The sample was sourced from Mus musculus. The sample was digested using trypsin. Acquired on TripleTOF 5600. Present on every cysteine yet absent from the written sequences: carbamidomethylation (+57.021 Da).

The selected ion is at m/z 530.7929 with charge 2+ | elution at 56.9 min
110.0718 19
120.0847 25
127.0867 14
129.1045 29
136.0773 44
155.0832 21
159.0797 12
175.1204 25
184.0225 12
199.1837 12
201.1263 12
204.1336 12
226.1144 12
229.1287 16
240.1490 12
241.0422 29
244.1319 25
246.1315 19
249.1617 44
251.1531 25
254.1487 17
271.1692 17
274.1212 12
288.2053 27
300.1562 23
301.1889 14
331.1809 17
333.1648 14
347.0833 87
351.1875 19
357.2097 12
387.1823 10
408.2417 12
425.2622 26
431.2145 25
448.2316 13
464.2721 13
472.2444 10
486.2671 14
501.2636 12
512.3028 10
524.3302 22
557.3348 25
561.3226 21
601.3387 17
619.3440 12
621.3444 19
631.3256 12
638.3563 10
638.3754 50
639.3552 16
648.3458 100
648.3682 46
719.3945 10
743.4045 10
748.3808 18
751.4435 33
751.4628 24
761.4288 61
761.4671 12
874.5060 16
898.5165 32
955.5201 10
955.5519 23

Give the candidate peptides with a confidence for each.
ADLLSLCLR (prob. 99%)

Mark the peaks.
648.3458,y(5)
761.4288,y(6)
288.2053,y(2)
431.2145,y(3)-17
175.1204,y(1)
300.1562,b(3)
561.3226,y(4)
874.5060,y(7)
486.2671,y(8)-18^2+
448.2316,y(3)
631.3256,y(5)-17

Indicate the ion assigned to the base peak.
Assignment for m/z 648.3458: y(5), i.e. the last 5 residues (SLCLR), charge 1+.

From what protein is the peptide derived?
Zinc finger B-box domain-containing protein 1 (Zbbx, Q0P5X5), residues 336 to 344.